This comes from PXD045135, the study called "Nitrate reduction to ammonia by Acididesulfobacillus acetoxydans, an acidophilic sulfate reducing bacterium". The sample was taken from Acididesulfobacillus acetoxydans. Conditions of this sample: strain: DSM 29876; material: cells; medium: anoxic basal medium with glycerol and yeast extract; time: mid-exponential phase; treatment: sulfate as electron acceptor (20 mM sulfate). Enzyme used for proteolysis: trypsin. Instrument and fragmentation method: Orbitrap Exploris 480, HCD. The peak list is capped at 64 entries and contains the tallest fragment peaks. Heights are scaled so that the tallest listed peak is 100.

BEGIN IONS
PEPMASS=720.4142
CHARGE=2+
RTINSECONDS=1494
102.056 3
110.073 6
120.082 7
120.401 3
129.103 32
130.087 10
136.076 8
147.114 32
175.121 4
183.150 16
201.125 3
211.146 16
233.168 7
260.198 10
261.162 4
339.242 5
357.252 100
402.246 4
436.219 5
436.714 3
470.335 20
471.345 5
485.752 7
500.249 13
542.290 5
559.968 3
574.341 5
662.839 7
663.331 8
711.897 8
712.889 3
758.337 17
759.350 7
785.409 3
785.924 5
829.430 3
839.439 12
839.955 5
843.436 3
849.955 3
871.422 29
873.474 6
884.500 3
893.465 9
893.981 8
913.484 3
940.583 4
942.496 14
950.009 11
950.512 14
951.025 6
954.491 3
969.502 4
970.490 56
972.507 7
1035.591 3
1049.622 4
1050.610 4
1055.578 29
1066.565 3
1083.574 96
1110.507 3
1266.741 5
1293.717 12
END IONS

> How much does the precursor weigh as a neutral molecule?
A neutral mass of 1438.814 Da follows from (m/z − 1.00728) × 2.

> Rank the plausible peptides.
RVEDEELVLPLK
Est. probability: 99%

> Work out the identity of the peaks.
ion	m/z
y1	147.114
y2	260.198
y3	357.252
y4	470.335
y8	940.583
b4	500.249
b6	758.337
b7	871.422
b7++	436.219
b8	970.490
b8++	485.752
b9	1083.574
b9++	542.290
b11	1293.717
y1-H2O	129.103
y1-NH3	130.087
y3-H2O	339.242
a8	942.496
a9	1055.578
precursor-NH3++	711.897
internal LP-CO	183.150
internal LP	211.146
Imm-E	102.056

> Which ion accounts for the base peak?
The peak at m/z 357.252 is assigned to y3, which represents the last 3 residues (PLK), charge 1+.

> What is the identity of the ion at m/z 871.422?
m/z 871.422: b7, the first 7 residues (RVEDEEL), charge 1+.